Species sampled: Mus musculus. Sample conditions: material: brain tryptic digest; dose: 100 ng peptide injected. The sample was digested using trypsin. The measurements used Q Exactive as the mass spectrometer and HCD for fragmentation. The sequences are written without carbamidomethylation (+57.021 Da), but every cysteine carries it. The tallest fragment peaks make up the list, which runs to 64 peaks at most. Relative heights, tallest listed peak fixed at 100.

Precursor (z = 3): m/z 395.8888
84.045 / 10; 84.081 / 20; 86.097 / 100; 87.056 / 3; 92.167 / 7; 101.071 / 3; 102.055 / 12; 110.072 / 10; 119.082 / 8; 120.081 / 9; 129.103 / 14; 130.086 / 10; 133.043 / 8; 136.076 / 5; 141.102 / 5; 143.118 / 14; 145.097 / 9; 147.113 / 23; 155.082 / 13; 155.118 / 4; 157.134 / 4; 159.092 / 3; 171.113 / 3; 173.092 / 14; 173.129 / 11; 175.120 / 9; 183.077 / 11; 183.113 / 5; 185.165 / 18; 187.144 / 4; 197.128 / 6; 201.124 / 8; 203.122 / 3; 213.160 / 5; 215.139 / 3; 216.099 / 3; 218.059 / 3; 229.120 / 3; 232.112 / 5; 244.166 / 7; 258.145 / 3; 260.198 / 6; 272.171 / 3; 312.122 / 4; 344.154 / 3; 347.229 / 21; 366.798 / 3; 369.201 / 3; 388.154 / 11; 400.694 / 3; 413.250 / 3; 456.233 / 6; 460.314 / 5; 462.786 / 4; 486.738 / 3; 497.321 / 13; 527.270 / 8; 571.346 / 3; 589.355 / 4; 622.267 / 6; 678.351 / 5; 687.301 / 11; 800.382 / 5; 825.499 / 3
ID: TCVTNLPKPR 55%; else PVDDIWSLLK 25%
Another sequence also explains some of the peaks.
Ions assigned, taking the likeliest candidate:
imm K-NH3: 84.08
imm L/I: 86.10
imm N: 87.06
imm C(cam): 133.04
y(1): 175.12
y(2): 272.17
y(7)²⁺: 413.25
y(8)²⁺: 462.79
y(4): 497.32
y(7): 825.50